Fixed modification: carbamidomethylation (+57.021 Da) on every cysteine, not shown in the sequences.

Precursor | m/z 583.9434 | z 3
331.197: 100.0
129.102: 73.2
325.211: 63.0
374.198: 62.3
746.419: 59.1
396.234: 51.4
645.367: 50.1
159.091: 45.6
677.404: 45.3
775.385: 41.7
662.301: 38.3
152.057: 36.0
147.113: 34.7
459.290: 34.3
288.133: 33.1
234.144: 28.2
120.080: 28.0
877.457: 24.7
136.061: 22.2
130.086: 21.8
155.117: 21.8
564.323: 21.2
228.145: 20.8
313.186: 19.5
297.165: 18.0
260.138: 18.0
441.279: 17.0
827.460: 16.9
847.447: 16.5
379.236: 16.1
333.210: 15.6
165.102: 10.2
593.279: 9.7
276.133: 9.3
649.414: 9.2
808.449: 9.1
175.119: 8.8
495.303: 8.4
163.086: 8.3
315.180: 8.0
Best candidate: RAS(ph)VVS(ph)LMTWKPSK
Confidence in the match: 99%
Close rivals: nothing close
Mods: phosphorylation on S3 and phosphorylation on S6 | Calculated monoisotopic mass: 1748.8086 Da | Precursor error: -0.1 ppm | Cleavages seen: 9 of 13 | Protein match: Protein EVI2B (Evi2b, Q8VD58) | Location: 267-280 | Protein's organism: Mus musculus | Measured neutral mass: 1748.808 Da
Assigned peaks: 147.113 is y1; 234.144 is y2; 331.197 is y3; 459.290 is y4; 645.367 is y5; 746.419 is y6; 877.457 is y7; 228.145 is b2; 593.279 is b5; 129.102 is y1-H2O; 130.086 is y1-NH3; 313.186 is y3-H2O; 441.279 is y4-H2O; 297.165 is b3-H3PO4; 396.234 is b4-H3PO4; 495.303 is b5-H3PO4; 288.133 is b5-H2O^2; 662.301 is b6-H3PO4; 775.385 is b7-H3PO4; 315.180 is internal WK; 159.091 is imm. W

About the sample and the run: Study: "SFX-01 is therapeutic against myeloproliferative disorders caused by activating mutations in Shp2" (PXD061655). The sample under study is from Mus musculus. Sample conditions: material: CD11b+ myeloid bone marrow cells; genotype: Ptpn11 D61G heterozygous; time: 2 h; medium: serum-free medium; extract: TiO2-enriched phosphopeptides. Digested with trypsin. Mass spectrometer used: Q Exactive.